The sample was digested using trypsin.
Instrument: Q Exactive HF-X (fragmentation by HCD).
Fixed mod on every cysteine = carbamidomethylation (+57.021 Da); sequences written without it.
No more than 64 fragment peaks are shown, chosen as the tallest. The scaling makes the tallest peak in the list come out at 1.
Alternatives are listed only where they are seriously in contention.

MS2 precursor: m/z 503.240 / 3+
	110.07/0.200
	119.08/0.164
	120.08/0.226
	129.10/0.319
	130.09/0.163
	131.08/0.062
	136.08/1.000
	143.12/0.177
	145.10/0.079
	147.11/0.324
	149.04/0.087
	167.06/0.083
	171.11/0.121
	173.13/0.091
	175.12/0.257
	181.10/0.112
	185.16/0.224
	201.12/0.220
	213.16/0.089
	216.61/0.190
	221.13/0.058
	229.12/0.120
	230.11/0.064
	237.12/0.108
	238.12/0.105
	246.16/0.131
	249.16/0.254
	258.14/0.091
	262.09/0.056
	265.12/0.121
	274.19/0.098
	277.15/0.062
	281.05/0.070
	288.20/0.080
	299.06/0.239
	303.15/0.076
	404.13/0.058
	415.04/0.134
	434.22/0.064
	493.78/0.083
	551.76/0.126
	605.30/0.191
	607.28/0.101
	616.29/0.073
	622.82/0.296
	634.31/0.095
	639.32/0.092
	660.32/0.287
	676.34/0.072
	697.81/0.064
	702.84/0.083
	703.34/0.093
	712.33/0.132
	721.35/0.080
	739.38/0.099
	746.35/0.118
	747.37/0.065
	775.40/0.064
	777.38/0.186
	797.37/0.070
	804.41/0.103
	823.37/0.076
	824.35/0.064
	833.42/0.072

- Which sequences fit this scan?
  #1 IYESAFHPETGEK - secure

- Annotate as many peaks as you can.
  - imm. H, 110.07
- imm. F, 120.08
- y1-H2O, 129.10
- y1-NH3, 130.09
- imm. Y, 136.08
- y1, 147.11
- a2, 249.16
- y2-H2O, 258.14
- b2, 277.15
- y4, 434.22
- y10++, 551.76
- y11-H2O++, 607.28
- y11++, 616.29
- y6, 660.32
- y12++, 697.81
- y7, 797.37

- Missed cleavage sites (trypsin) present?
  It has none.